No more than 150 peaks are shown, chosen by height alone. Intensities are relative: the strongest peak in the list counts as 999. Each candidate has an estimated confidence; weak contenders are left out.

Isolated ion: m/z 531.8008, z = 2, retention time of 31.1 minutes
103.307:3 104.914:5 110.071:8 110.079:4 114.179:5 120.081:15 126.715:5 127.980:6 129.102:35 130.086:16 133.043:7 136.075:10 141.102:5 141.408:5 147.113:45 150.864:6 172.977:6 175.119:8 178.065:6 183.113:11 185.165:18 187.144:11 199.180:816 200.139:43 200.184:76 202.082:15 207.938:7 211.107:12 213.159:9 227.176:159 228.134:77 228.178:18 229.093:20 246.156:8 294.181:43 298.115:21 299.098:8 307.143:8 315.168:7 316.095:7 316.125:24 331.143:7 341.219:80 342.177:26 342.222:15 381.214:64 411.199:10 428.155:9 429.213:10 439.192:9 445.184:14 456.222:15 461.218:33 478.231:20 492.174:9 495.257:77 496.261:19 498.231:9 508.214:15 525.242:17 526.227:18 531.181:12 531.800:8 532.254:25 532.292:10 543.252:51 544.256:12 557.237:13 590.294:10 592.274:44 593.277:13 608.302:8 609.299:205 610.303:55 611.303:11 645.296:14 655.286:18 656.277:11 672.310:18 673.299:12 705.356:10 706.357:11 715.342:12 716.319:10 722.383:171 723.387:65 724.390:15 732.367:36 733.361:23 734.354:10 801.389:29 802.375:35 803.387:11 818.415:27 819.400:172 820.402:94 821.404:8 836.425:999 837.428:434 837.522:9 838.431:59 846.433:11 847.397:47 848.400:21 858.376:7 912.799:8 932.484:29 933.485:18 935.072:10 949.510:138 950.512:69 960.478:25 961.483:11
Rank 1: LINLNNSFK, near certain
Calculated monoisotopic mass: 1061.5869 Da
Mass error: +0.1 ppm
Share of listed intensity explained: 83%
Bonds covered: 8 of 8
Protein match: Surface antigen BspA-like (Fjoh_3983, A5FCS8)
Observed mass: 1061.587 Da
Residues the ladder does not order: none
Fragment matches: 120.08 immonium F | 129.10 y1-H2O | 130.09 y1-NH3 | 147.11 y1 | 199.18 a2 | 200.14 int(IN-CO) | 200.18 a2 iso1 | 202.08 int(NS) | 227.18 b2 | 228.13 int(IN) | 228.18 b2 iso1 | 229.09 int(NN) | 294.18 y2 | 298.12 int(NNS-H2O) | 316.13 int(NNS) | 341.22 b3 | 342.18 int(NLN) | 342.22 b3 iso1 | 381.21 y3 | 429.21 int(LNNS) | 456.22 int(NLNN) | 478.23 y4-NH3 | 495.26 y4 | 496.26 y4 iso1 | 531.80 parent²⁺ | 592.27 y5-NH3 | 593.28 y5-NH3 iso1 | 609.30 y5 | 610.30 y5 iso1 | 611.30 y5 iso2 | 705.36 y6-NH3 | 722.38 y6 | 723.39 y6 iso1 | 724.39 y6 iso2 | 818.42 y7-H2O | 819.40 y7-NH3 | 820.40 y7-NH3 iso1 | 821.40 y7-NH3 iso2 | 836.43 y7 | 837.43 y7 iso1 | 838.43 y7 iso2 | 932.48 y8-NH3 | 933.49 y8-NH3 iso1 | 949.51 y8 | 950.51 y8 iso1

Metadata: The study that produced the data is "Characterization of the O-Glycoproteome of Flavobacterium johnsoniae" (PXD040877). Organism of origin: Flavobacterium johnsoniae UW101. Experimental condition: strain: UW101; extract: SDS-PAGE gel bands, trypsin digest. Protein digestion was performed with trypsin. Recorded on Orbitrap Fusion Lumos.